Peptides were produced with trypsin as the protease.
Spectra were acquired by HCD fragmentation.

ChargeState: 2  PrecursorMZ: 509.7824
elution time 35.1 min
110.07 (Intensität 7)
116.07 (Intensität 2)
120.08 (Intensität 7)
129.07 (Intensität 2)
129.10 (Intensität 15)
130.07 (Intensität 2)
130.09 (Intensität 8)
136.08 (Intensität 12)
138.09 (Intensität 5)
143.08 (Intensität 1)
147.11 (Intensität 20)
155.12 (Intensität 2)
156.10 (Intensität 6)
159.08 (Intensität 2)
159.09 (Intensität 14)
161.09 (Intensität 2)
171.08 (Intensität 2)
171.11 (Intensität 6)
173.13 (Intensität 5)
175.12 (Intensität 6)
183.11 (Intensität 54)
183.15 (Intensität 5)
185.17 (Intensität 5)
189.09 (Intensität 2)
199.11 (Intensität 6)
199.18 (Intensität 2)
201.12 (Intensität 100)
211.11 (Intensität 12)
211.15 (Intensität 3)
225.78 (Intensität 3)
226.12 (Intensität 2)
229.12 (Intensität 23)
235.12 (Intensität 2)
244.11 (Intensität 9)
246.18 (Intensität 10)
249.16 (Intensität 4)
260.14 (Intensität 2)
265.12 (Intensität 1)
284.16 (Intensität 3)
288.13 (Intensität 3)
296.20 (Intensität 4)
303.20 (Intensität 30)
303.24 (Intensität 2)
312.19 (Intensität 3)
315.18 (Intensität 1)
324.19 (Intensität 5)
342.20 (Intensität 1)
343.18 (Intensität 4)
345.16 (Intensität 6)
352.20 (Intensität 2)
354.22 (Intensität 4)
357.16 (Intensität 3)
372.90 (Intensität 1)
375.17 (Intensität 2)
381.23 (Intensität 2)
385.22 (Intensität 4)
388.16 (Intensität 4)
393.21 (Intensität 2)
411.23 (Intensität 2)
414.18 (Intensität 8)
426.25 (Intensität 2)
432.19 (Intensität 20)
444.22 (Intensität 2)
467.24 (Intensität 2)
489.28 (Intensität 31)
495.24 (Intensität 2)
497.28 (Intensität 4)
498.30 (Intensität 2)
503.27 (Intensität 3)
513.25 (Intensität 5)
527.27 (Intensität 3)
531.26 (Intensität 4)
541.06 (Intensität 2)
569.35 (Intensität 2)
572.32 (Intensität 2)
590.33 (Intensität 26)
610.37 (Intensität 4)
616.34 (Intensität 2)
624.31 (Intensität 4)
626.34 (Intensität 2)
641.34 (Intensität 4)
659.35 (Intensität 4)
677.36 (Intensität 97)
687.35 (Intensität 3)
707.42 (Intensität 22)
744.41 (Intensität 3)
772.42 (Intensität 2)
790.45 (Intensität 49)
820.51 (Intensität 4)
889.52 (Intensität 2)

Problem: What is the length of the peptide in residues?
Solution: It has 9 residues.

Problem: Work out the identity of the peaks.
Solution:
y1: 147.11
y2: 246.18
y3: 303.20
y4: 489.28
y5: 590.33
y6: 677.36
y7: 790.45
y8: 889.52
b2: 229.12
b3: 342.20
y1-18: 129.10
y1-17: 130.09
y5-18: 572.32
y6-18: 659.35
b2-18: 211.11
b3-18: 324.19
a2: 201.12
internal-ST-28: 161.09
internal-ST-18: 171.08
internal-ST: 189.09
internal-WG: 244.11
internal-TW-28: 260.14
internal-TW: 288.13
internal-WGV: 343.18
internal-TWG: 345.16
internal-STW-18: 357.16
internal-STW: 375.17
internal-STWG: 432.19
internal-TWGV: 444.22
imm. W: 159.09

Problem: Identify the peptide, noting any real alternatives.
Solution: EVISTWGVK
Probability: 0.99

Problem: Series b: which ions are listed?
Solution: b2 and b3.

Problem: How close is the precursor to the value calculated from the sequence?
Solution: The theoretical m/z is 509.7820, which gives an error of +0.7 ppm.